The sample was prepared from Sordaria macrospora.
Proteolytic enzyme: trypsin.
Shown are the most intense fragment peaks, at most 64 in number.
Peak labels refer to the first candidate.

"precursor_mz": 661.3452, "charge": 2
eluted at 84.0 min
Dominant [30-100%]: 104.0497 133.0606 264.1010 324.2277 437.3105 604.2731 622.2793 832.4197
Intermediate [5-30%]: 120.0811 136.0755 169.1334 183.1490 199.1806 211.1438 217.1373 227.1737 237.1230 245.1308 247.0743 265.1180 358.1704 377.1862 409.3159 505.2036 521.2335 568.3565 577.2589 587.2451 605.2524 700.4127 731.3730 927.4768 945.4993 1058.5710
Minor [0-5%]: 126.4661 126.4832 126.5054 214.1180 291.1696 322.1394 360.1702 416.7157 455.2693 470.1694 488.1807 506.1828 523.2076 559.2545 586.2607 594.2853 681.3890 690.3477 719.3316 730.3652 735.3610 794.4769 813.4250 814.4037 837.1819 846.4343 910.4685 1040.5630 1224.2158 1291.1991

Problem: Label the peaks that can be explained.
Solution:
mz,ion
133.06,y1
264.10,y2
377.19,y3
700.41,y6
265.12,b2
322.14,b3
523.21,b5
622.28,b6
719.33,b7
832.42,b8
945.50,b9
1058.57,b10
247.07,y2-17
505.20,b5-18
506.18,b5-17
604.27,b6-18
605.25,b6-17
814.40,b8-18
927.48,b9-18
1040.56,b10-18
237.12,a2
594.29,a6
183.15,PI-28 internal
199.18,IL-28 internal
211.14,PI internal
214.12,NV internal
217.14,LM-28 internal
227.17,IL internal
245.13,LM internal
324.23,PIL internal
358.17,GSNV internal
437.31,PILL internal
136.08,imm(Y)

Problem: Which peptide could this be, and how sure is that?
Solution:
#1 TYGSNVPILLMN (99%)

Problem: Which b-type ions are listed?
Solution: b2, b3, b5, b6, b7, b8, b9 and b10.

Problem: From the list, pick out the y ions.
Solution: y1, y2, y3 and y6.